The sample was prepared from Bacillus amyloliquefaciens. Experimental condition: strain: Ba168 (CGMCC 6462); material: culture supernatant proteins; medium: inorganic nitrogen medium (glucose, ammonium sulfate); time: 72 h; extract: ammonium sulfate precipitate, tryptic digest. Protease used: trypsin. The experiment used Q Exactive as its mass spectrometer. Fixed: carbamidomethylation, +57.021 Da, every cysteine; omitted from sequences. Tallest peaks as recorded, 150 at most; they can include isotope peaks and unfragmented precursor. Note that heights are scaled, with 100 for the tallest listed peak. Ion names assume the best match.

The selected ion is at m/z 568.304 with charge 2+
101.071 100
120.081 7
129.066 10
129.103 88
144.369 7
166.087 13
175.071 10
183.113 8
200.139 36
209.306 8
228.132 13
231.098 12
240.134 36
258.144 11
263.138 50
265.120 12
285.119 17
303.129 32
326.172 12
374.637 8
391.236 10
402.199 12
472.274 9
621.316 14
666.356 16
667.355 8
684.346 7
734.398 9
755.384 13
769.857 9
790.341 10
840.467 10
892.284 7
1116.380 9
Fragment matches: 166.087 = y1 +F, 263.138 = y2 +P, 391.236 = y3 +K, 621.316 = y5 +TE, 734.398 = y6 +L, 175.071 = b2 +SS, 303.129 = b3 +Q, 402.199 = b4 +V, 472.274 = y8-H2O(2+), 285.119 = b3-H2O, 101.071 = imm(Q), 120.081 = imm(F)
Possible sequences:
1. SSQVLTEKPF (99%)
Mods: none | Backbone bonds with an ion: 7 of 9 | Neutral mass: 1134.593 Da | Termini: one end was not made by the enzyme